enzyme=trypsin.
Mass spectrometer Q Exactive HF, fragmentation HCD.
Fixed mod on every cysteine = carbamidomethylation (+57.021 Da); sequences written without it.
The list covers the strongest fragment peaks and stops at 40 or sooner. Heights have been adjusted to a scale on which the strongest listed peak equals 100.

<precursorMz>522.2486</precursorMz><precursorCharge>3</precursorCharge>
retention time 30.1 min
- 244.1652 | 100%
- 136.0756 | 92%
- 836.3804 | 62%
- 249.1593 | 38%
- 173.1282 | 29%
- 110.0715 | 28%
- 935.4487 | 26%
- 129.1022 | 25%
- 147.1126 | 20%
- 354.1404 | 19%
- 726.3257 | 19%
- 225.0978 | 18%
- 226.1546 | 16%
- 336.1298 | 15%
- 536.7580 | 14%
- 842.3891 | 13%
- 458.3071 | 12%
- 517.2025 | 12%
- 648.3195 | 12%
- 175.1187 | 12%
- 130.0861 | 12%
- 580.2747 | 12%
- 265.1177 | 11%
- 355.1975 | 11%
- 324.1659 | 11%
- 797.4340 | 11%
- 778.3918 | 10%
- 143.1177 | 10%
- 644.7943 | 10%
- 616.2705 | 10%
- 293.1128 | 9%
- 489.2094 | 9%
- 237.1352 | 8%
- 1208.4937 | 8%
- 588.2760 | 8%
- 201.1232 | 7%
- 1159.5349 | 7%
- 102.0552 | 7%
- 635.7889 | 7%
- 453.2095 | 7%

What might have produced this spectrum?
IYESHVGMSSTEPK
Match confidence: secure
Could also be: n/a

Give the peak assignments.
imm E (102.06), imm H (110.07), y1-H2O (129.10), y1-NH3 (130.09), imm Y (136.08), y1 (147.11), internal-SH (225.10), y2-H2O (226.15), internal-HV (237.14), y2 (244.17), a2 (249.16), internal-YE-CO (265.12), internal-YE (293.11), internal-SHV (324.17), internal-ESH-H2O (336.13), internal-ESH (354.14), y3-H2O (355.20), internal-ESHV (453.21), internal-YESH (517.20), y10++ (536.76), y11++ (580.27), y12-H2O++ (635.79), y12++ (644.79), y6 (648.32), y13++ (726.33), y8 (836.38), y9 (935.45), y11 (1159.53)

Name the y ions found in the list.
y1, y2, y6, y8, y9, y10, y11, y12 and y13.